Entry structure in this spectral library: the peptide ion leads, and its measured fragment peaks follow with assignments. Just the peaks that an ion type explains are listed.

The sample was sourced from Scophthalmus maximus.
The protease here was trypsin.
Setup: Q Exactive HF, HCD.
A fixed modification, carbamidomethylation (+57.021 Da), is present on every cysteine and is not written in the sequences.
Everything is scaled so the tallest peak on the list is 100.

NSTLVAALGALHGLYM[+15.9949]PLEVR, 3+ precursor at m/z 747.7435
110.071	26 [immonium H]
136.076	47 [immonium Y]
143.118	28 [VA-CO internal]
171.113	14 [VA internal]
174.088	29 [a2]
175.118	32 [y1]
183.150	17 [PL-CO internal]
185.165	27 [LV-CO internal]
187.145	19 [TL-CO internal]
197.129	15 [TL-H2O internal]
202.082	48 [b2]
211.144	16 [PL internal]
213.160	27 [LV internal]
215.139	18 [TL internal]
242.150	15 [VAA internal]
274.189	20 [y2]
285.118	51 [b3-H2O]
398.205	32 [b4-H2O]
416.214	15 [b4]
613.366	23 [y5]
615.820	22 [y10++]
672.363	14 [y11++]
704.395	19 [y13-CH4SO++]
736.392	47 [y13++]
792.929	23 [y14++]
828.445	39 [y15++]
863.969	99 [y16++]
881.501	39 [y17-CH4SO++]
898.485	16 [b10]
913.507	100 [y17++]
923.469	21 [y7]
938.041	19 [y18-CH4SO++]
970.051	42 [y18++]
988.576	18 [y19-CH4SO++]
1020.554	27 [y19++]
1029.571	28 [y9-CH4SO]
1093.559	47 [y9]
1230.631	27 [y10]
Confidence: confident

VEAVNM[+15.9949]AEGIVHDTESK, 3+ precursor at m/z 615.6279
110.071	23 [immonium H]
129.102	37 [y1-H2O]
130.086	8 [y1-NH3]
143.118	25 [AV-CO internal]
147.113	13 [y1]
171.114	13 [AV internal]
201.087	9 [EA internal]
201.124	98 [a2]
229.118	100 [b2]
234.145	29 [y2]
262.086	16 [NM[+15.9949] internal]
300.156	47 [b3]
333.123	8 [NM[+15.9949]A internal]
432.192	7 [AVNM[+15.9949] internal]
464.237	16 [y4]
493.251	10 [y9++]
579.262	13 [y5]
593.291	17 [y11++]
666.810	21 [y12++]
691.833	20 [y13-CH4SO++]
715.314	12 [y13-NH3++]
716.318	40 [y6]
723.831	68 [y13++]
741.369	7 [y14-CH4SO++]
773.369	25 [y14++]
776.885	19 [y15-CH4SO++]
800.372	11 [y15-NH3++]
808.886	41 [y15++]
815.391	32 [y7]
864.405	7 [y16-H2O++]
873.408	13 [y16++]
985.491	38 [y9]
1114.539	22 [y10]
1185.585	27 [y11]
Confidence: confident

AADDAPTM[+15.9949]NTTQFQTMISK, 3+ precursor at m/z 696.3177
115.087	10 [a2]
120.081	15 [immonium F]
129.102	100 [y1-H2O]
130.086	12 [y1-NH3]
143.082	11 [b2]
147.113	14 [y1]
234.146	5 [y2]
373.138	7 [b4]
444.171	6 [b5]
579.308	7 [y5]
690.324	8 [prec-H2O+++]
822.397	9 [y14++]
854.443	8 [y7]
982.489	8 [y8]
1083.549	7 [y9]
Confidence: confident

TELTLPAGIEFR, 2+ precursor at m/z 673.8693
120.081	34 [immonium F]
171.113	4 [GI internal]
175.119	12 [y1]
187.144	7 [LT-CO internal]
197.129	6 [LT-H2O internal]
203.103	12 [a2]
215.139	11 [LT internal]
231.097	30 [b2]
322.187	6 [y2]
344.183	10 [b3]
395.217	6 [y7++]
427.219	19 [b4-H2O]
445.229	11 [b4]
540.306	6 [b5-H2O]
692.374	4 [y6]
789.425	100 [y7]
902.509	17 [y8]
1003.558	20 [y9]
1116.648	13 [y10]
Confidence: confident

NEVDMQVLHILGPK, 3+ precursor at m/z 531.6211
129.102	34 [y1-H2O]
130.086	20 [y1-NH3]
147.113	23 [y1]
216.098	53 [a2]
226.084	23 [b2-H2O]
244.093	56 [b2]
301.186	24 [y3]
414.271	28 [y4]
494.308	38 [y9-NH3++]
502.814	24 [y9++]
527.358	23 [y5]
568.337	26 [y10++]
568.839	26 [y10++ 13C]
625.851	100 [y11++]
664.413	50 [y6]
675.384	29 [y12++]
777.495	69 [y7]
876.569	35 [y8]
1004.627	23 [y9]
Confidence: confident

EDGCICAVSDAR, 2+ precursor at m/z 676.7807
133.043	16 [immonium C(cam)]
175.118	20 [y1]
217.082	7 [a2]
227.066	6 [b2-H2O]
246.156	30 [y2]
331.144	7 [GCI internal]
444.116	15 [b4-H2O]
448.216	24 [y4]
462.129	10 [b4]
547.291	17 [y5]
618.322	37 [y6]
778.352	100 [y7]
891.438	34 [y8]
1108.494	9 [y10]
Confidence: confident